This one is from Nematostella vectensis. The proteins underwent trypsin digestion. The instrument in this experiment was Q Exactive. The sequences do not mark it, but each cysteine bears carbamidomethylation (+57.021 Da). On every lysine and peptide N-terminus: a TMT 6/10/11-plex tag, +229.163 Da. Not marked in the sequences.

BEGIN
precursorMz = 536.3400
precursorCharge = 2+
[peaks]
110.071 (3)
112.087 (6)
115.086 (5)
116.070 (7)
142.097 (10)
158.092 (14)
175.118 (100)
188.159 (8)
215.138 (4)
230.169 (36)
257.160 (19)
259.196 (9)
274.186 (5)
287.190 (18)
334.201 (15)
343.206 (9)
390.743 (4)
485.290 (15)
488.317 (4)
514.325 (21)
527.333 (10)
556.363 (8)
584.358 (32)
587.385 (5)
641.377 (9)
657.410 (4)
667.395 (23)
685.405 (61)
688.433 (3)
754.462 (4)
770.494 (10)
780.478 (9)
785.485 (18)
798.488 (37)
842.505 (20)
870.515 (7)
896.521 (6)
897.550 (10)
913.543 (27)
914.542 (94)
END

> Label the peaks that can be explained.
{"imm(R-NH3)": 112.087, "y1-NH3": 158.092, "y1": 175.118, "TI internal": 215.138, "whole tag": 230.169, "y2-NH3": 257.160, "a1": 259.196, "y2": 274.186, "b1": 287.190, "b3": 485.290, "y4": 488.317, "precursor-H2O 2+": 527.333, "a4": 556.363, "b4": 584.358, "y5": 587.385, "a5": 657.410, "b5-H2O": 667.395, "b5": 685.405, "y6": 688.433, "a6": 770.494, "b6-H2O": 780.478, "y7": 785.485, "b6": 798.488, "b7": 897.550}

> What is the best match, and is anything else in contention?
GPTVTIVR (secure, 99%)

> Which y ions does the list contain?
y1, y2, y4, y5, y6 and y7.

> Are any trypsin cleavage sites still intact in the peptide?
There are none.